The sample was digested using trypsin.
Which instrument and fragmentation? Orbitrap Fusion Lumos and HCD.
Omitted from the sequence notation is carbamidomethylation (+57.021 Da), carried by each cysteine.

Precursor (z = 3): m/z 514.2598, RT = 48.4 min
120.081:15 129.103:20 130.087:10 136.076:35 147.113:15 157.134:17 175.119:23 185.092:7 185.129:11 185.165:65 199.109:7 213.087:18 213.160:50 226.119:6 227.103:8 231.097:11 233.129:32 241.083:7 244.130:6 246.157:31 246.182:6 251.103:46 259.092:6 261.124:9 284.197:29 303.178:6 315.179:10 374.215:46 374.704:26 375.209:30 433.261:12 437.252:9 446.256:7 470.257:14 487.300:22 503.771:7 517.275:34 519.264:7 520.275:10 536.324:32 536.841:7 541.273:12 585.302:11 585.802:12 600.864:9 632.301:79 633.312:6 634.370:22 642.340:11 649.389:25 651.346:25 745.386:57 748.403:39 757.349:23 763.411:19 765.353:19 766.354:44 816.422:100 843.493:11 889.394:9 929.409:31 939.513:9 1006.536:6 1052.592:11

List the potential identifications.
EELYDKEFIAQR (prob. 99%)

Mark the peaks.
imm. F at 120.081, imm. Y at 136.076, y1 at 175.119, a2 at 231.097, b2-H2O at 241.083, b2 at 259.092, y2 at 303.178, y3 at 374.215, y7-H2O++ at 437.252, y7++ at 446.256, y4 at 487.300, y8++ at 503.771, internal LYDK at 520.275, y9++ at 585.302, y9++ M+1 at 585.802, y5 at 634.370, y6 at 763.411, b7-H2O at 889.394, y8 at 1006.536
Probable co-eluting peptide: VLALDGVDAR, charge 2, m/z 514.79; its peaks: b2 at 213.160, y2 at 246.157, b3 at 284.197, y5 at 517.275, y6 at 632.301, y7 at 745.386, y8 at 816.422